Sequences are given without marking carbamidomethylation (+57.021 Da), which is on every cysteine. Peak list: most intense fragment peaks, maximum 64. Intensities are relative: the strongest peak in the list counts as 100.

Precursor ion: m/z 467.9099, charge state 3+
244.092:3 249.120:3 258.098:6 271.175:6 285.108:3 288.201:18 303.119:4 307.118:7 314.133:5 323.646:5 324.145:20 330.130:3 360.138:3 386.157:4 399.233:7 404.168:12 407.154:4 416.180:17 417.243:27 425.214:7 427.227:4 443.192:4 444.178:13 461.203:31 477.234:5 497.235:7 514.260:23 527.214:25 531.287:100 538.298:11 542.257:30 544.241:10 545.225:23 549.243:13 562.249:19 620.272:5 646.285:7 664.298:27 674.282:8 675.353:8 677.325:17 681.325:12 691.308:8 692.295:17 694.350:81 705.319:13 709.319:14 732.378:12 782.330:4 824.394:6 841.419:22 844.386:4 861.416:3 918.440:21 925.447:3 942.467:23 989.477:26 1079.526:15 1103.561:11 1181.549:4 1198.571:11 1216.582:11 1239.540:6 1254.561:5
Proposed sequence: AEVLAGEGHLYSR 90%
Mods: none
Formula: C61H96N18O20
Precursor error: +2.2 ppm
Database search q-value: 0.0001
Protein's organism: Mus musculus
Neutral mass: 1400.708 Da
Order not fixed by the main ion series: A1-L4, Y11-R13
Peak identities:
989.477  y9
918.440  y8
732.378  y6
538.298  y4
675.353  y5
425.214  y3
844.386  y7-NH3
861.416  y7

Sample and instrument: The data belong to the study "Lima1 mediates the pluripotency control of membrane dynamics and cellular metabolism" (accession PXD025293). The sample analysed here came from Mus musculus. Conditions of this sample: treatment: proximity-dependent biotinylation of Lima1 interactors; extract: anti-biotin antibody enrichment of biotinylated peptides. The protease used was trypsin. Instrument | timsTOF Pro. Peaks come from MaxQuant's processed lists, in which most multiply charged fragments are given as 1+.